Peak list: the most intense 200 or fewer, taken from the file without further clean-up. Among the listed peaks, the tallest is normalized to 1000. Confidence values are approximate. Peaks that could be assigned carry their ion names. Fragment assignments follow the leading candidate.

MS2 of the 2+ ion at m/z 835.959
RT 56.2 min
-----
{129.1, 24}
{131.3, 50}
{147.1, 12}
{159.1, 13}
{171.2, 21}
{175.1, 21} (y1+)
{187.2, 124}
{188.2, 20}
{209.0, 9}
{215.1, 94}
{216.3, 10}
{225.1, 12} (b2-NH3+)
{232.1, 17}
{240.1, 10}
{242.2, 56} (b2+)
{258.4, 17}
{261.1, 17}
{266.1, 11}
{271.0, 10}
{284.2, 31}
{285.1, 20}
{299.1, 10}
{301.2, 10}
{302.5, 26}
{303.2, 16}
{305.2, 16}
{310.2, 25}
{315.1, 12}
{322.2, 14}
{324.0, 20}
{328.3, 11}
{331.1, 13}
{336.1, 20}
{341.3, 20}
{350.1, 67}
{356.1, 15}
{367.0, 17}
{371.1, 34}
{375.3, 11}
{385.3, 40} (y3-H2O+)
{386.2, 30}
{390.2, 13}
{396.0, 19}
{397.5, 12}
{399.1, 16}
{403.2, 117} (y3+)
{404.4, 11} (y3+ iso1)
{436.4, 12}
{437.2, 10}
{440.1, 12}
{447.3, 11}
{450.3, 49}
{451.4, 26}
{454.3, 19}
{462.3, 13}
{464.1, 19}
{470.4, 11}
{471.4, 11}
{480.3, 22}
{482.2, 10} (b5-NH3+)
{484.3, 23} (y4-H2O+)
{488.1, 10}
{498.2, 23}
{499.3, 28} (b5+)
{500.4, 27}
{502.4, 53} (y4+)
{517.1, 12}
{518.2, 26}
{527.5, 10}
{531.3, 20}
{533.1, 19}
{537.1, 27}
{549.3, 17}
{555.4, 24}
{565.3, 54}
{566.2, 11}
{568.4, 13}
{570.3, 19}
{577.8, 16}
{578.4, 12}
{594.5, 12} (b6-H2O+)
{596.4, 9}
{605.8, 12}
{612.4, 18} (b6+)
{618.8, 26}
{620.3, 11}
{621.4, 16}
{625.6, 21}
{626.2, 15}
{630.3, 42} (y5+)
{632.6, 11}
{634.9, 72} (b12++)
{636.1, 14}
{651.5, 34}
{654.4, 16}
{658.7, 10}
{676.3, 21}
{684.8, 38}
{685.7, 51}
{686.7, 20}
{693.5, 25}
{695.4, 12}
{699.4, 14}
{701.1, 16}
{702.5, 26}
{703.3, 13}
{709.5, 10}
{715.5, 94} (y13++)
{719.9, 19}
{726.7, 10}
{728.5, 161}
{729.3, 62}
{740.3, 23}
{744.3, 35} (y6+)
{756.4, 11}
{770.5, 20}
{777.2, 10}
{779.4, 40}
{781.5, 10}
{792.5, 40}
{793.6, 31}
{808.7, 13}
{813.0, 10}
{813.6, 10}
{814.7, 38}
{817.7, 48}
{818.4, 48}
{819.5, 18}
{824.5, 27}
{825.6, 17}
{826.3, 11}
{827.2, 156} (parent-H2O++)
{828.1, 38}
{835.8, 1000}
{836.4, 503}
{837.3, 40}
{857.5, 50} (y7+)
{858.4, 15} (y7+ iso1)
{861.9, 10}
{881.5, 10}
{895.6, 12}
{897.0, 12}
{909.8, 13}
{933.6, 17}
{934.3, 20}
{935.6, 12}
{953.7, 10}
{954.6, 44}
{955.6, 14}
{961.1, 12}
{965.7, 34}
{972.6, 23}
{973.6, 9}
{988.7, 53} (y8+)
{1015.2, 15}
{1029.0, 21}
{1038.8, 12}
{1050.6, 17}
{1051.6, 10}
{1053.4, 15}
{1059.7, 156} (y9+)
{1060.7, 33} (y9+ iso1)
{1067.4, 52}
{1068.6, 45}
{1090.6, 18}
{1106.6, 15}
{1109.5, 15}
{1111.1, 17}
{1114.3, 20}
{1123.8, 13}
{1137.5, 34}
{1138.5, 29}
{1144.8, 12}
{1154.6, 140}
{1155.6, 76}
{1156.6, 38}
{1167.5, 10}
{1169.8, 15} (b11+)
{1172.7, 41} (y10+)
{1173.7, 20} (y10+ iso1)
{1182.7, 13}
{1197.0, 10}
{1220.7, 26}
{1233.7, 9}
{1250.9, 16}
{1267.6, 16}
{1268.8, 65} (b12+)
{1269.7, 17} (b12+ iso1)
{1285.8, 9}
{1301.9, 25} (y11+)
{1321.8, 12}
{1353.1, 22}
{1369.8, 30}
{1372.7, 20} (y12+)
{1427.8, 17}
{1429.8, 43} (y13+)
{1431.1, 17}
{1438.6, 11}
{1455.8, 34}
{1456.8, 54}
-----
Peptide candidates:
1. LQGAEIAMINKVPMR [99%]
Mods: none
Explained intensity: 20%
Observed mass: 1669.903 Da
Residues whose order the peaks leave open: L1-Q2, P13-M14

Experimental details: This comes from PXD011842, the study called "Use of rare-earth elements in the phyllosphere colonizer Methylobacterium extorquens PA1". The sample material stems from Methylorubrum extorquens PA1. Recorded for this sample: strain: PA1; material: bacterial cells. Proteolytic enzyme: trypsin. Instrument used: Orbitrap Fusion. Fragmentation used: HCD. The fragment scans are low resolution (about ±0.5 m/z).